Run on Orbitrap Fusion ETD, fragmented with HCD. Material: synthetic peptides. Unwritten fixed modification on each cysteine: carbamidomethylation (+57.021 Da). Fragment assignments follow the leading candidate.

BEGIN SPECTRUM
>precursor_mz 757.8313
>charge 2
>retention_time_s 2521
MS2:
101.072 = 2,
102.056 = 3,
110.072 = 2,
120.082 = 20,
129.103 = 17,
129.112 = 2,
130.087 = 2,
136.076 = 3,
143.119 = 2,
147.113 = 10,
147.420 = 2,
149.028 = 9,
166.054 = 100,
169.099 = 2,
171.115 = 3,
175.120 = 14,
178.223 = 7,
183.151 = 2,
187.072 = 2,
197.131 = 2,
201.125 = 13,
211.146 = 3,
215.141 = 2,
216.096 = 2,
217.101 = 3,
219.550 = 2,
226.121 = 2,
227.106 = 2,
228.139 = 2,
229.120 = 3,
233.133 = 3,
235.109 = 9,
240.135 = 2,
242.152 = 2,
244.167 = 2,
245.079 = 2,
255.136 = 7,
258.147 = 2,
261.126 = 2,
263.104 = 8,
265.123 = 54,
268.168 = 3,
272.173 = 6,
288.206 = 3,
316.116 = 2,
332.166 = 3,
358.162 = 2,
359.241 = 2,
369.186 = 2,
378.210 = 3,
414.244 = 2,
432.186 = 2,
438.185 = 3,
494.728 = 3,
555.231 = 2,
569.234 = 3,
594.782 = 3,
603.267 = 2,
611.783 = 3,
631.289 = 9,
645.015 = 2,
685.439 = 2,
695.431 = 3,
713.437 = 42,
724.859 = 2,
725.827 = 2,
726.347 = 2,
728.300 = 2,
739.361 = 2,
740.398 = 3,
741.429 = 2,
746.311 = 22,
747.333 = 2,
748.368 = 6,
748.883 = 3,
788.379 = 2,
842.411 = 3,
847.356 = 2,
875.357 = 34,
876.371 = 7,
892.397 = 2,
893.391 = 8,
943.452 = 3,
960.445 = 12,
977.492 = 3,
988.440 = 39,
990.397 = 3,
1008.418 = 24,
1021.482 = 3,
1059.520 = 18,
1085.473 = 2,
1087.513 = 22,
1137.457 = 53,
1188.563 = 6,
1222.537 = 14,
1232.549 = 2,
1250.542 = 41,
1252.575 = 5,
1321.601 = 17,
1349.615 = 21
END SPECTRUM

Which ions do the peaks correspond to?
{"166.054": "y1 +M[Oxidation]", "265.123": "y2 +V", "378.210": "y3 +L", "1252.575": "y10", "263.104": "b2 +FD", "631.289": "b5 +PDR", "893.391": "b7 +FD", "1008.418": "b8 +D", "1137.457": "b9 +E", "569.234": "b9++", "1250.542": "b10 +L", "1349.615": "b11 +V", "201.125": "y2-CH4SO", "1188.563": "y10-CH4SO", "876.371": "b7-NH3", "438.185": "b7-H2O++", "990.397": "b8-H2O", "1232.549": "b10-H2O", "235.109": "a2", "332.166": "a3", "1222.537": "a10", "1321.601": "a11", "725.827": "p-CH4SO++", "245.079": "internal DE", "358.162": "internal DEL", "369.186": "internal PDR", "746.311": "internal PDRFDD", "102.056": "immonium E", "120.082": "immonium F", "129.112": "immonium R"}

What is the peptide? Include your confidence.
1. FDPDRFDDELVM[Oxidation] (confidence 0.99)